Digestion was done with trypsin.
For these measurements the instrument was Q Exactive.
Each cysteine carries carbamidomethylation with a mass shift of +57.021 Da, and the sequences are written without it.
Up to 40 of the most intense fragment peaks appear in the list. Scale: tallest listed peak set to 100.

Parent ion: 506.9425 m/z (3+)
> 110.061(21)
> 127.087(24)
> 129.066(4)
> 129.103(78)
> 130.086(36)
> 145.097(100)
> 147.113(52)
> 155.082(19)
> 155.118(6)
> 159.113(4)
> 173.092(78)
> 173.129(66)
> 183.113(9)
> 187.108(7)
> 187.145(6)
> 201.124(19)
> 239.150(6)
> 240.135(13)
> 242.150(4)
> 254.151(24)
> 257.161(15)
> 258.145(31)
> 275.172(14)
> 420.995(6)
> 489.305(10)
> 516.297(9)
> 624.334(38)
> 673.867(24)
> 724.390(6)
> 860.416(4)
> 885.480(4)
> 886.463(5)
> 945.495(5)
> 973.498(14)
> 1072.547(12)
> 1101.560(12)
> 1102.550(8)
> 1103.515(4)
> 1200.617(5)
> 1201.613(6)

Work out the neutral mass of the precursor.
1517.806 Da = 3 × (m/z − 1.00728).

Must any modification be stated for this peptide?
No modifications to list.

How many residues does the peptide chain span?
Its length is 13 residues.

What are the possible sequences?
{"ATVSEKREETLQK": 0.99}

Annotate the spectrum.
m/z 129.103: y1-H2O
m/z 130.086: y1-NH3
m/z 145.097: a2
m/z 147.113: y1
m/z 155.082: b2-H2O
m/z 159.113: int VS-CO
m/z 173.092: b2
m/z 173.129: int TV-CO
m/z 183.113: int TV-H2O
m/z 187.108: int VS
m/z 201.124: int TV
m/z 242.150: int LQ
m/z 254.151: b3-H2O
m/z 257.161: y2-H2O
m/z 258.145: y2-NH3
m/z 275.172: y2
m/z 489.305: y4
m/z 516.297: y8^2
m/z 624.334: y10^2
m/z 673.867: y11^2
m/z 724.390: y12^2
m/z 885.480: y7-H2O
m/z 886.463: y7-NH3

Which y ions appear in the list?
y1, y2, y4, y8, y10, y11 and y12.

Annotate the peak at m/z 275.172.
The peak at m/z 275.172 is assigned to y2, which represents the last 2 residues (QK), charge 1+.